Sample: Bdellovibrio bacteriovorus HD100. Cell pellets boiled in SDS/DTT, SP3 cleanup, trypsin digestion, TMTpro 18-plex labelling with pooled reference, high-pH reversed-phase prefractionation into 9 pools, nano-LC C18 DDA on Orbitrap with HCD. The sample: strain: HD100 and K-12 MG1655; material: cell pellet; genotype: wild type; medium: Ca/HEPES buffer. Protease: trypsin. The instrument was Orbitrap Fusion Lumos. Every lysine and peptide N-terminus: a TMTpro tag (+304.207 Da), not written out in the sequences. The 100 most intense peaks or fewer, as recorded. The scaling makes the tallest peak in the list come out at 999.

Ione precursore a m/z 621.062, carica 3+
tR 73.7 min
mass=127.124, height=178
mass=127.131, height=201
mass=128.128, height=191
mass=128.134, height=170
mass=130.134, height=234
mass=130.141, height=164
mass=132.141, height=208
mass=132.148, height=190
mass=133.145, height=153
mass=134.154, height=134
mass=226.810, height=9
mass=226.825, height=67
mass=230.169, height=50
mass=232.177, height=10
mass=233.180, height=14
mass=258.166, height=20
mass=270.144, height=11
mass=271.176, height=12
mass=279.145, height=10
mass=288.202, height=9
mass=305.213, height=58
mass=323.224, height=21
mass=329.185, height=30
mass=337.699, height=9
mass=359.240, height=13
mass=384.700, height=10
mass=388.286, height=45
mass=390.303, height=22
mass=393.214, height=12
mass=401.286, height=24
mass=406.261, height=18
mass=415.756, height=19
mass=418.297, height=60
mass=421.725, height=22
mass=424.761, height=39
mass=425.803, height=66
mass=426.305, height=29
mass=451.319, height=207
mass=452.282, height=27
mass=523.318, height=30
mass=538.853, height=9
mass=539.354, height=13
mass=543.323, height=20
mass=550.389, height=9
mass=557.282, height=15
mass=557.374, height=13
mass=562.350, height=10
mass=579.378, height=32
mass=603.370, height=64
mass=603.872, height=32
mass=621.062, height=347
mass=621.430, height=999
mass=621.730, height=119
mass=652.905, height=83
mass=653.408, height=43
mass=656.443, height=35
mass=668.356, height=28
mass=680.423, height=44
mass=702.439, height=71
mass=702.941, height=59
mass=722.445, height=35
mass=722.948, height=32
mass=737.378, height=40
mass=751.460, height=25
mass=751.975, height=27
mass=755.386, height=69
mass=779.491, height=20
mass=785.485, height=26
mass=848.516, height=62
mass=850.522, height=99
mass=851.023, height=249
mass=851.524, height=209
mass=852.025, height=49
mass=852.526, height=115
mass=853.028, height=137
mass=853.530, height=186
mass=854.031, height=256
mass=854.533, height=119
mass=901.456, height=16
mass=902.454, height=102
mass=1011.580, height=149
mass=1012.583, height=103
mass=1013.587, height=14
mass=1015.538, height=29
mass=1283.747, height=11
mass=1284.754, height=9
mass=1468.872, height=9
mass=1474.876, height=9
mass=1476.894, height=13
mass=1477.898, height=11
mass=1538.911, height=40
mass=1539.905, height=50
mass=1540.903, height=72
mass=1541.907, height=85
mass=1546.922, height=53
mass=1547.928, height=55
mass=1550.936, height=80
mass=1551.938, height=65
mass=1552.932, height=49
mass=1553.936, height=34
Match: LKPEEVVVALR
Confidence in the match: 0.99
Molecular formula: C73[13C]14H151N17[15N]4O22 | Calculated monoisotopic mass: 1860.1694 Da | Explained intensity: 42% | Bond coverage: 8 of 10 | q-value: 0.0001 | Taxon: Bdellovibrio bacteriovorus
Fragment ions:
621.062  p^3
130.134  reporter
132.141  reporter
127.131  reporter
128.128  reporter
132.148  reporter
127.124  reporter
128.134  reporter
130.141  reporter
133.145  reporter
1011.580  y9
134.154  reporter
1012.583  y9 M+1
652.905  b6^2
702.439  b7^2
425.803  b2^2
603.370  b5^2
418.297  b1
702.941  b7^2 M+1
305.213  intact tag
653.408  b6^2 M+1
722.445  y10^2
656.443  y6
603.872  b5^2 M+1
722.948  y10^2 M+1
426.305  b2^2 M+1
751.975  b8^2
785.485  y7
390.303  a1
1013.587  y9 M+2
557.374  y5
359.240  y3
271.176  y2-17
538.853  b4^2
288.202  y2
Looks chimeric with: FSESFIPATQK (3+), giving y1 451.319, y2 579.378, b3 668.356, y3 680.423, y4 751.460, b4 755.386, y5 848.516, b5 902.454, b6 1015.538